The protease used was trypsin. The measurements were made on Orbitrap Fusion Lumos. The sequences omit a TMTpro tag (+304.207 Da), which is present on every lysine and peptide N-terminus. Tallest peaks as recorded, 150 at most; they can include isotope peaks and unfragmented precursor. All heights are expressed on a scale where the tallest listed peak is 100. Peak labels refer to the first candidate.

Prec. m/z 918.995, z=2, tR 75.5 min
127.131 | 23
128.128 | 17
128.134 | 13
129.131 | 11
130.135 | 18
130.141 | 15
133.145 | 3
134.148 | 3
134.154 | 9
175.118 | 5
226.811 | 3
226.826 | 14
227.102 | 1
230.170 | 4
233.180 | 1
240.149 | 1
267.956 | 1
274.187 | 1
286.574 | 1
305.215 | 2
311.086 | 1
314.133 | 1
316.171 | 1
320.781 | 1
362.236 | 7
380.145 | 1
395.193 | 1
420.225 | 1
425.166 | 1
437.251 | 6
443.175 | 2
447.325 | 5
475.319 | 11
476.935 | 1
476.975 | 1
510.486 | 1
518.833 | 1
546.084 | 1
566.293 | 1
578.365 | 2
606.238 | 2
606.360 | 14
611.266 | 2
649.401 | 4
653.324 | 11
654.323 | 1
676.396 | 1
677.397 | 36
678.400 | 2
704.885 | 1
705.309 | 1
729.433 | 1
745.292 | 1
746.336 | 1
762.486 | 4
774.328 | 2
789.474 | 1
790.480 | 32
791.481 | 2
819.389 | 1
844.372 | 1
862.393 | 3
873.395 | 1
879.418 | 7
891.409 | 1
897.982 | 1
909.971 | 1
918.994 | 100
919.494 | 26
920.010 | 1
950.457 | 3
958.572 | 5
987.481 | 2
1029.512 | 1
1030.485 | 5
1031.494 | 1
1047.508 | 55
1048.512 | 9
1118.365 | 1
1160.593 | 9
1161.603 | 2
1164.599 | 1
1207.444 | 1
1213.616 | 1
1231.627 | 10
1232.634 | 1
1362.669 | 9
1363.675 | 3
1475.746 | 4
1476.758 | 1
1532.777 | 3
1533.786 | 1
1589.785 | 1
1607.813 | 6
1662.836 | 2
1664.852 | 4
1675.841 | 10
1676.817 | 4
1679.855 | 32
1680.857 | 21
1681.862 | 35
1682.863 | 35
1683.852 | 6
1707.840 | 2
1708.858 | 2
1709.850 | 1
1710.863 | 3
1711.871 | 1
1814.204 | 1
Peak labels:
y1 +R	175.118
y2 +V	274.187
y3 +Y	437.251
y4 +E	566.293
y5 +S	653.324
y7 +PE	879.418
y8 +A	950.457
y9 +P	1047.508
y10 +I	1160.593
y11 +A	1231.627
y12 +M	1362.669
y13 +L	1475.746
b1 +G	362.236
b2 +L	475.319
b3 +M	606.360
b4 +A	677.397
b5 +I	790.480
b7 +PA	958.572
y3-NH3	420.225
y7-NH3	862.393
y9-NH3	1030.485
y11-H2O	1213.616
a2	447.325
a3	578.365
a4	649.401
a5	762.486
p²⁺	918.994
internal PE	227.102
internal PES	314.133
internal LMA	316.171
internal SEY	380.145
internal PAPE	395.193
internal PESE	443.175
internal PESEY	606.238
internal PAPESE	611.266
internal PESEYV	705.309
cleaved tag	305.215
reporter ion	127.131
reporter ion	128.128
reporter ion	128.134
reporter ion	129.131
reporter ion	130.135
reporter ion	130.141
reporter ion	133.145
reporter ion	134.148
reporter ion	134.154
y5 isotope	654.323
b4 isotope	678.400
b5 isotope	791.481
p²⁺ isotope	919.494
y9-NH3 isotope	1031.494
y9 isotope	1048.512
y10 isotope	1161.603
y11 isotope	1232.634
y12 isotope	1363.675
y13 isotope	1476.758
Hits:
  GLMAIPAPESEYVR - confident, 99%
Formula: C76[13C]7H134N18[15N]2O24S
Theoretical neutral mass: 1835.9776 Da
Matched intensity: 70%
Backbone bonds with an ion: 12 of 13
Observed mass: 1835.975 Da
Order not fixed by the main ion series: P8-E9